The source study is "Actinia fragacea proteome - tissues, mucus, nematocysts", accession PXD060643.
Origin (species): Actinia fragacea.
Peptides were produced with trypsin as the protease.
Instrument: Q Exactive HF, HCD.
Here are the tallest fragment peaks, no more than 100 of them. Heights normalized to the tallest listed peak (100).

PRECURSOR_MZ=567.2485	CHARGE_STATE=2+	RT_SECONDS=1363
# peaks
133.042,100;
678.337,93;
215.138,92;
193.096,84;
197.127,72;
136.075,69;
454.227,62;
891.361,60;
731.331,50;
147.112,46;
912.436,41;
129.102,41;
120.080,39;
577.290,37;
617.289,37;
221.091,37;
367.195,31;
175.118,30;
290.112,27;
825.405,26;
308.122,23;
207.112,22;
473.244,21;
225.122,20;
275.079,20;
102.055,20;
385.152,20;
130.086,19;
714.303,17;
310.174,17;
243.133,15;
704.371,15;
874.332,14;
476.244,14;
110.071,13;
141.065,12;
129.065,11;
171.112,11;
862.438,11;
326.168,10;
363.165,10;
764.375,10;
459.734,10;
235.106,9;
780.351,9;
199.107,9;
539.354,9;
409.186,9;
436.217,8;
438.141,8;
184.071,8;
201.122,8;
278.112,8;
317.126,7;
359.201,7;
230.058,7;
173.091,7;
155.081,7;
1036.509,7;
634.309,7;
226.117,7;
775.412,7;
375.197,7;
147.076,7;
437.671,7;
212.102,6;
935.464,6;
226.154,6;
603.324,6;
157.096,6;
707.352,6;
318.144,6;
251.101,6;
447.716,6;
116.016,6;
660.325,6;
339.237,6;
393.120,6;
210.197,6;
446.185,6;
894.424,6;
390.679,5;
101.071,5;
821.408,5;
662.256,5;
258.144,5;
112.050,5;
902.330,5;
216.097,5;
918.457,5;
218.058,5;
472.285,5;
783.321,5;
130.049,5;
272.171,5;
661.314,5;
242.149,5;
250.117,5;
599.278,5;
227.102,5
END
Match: ELC[Carbamidomethyl]NYSGYK (prob. 99%)
Chemical formula: C49H72N12O17S
Theoretical neutral mass: 1132.4859 Da
Precursor mass error: -3.1 ppm
Matched intensity: 46%
Backbone bonds with an ion: 7 of 8
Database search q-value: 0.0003
Protein match: Large ribosomal subunit protein eL24 (LOC116303605, A0A6P8IQ63)
Position in protein: 4-12
Measured neutral mass: 1132.482 Da
Order not fixed by the main ion series: E1-L2
Fragment ions: 133.042 is imm. C(cam), 215.138 is a2+, 136.075 is imm. Y, 454.227 is y4+, 891.361 is y7+, 731.331 is y6+, 147.112 is y1+, 129.102 is y1-H2O+, 617.289 is y5+, 367.195 is y3+, 290.112 is YSG-H2O internal, 308.122 is YSG internal, 225.122 is b2-H2O+, 102.055 is a1+, 385.152 is b3-H2O+, 130.086 is y1-NH3+, 714.303 is y6-NH3+, 310.174 is y2+, 243.133 is b2+, 874.332 is y7-NH3+, 436.217 is y4-H2O+, 438.141 is C[Carbamidomethyl]NY internal, 437.671 is y7-NH3++, 446.185 is y7++, 662.256 is b5-H2O+, 599.278 is y5-H2O+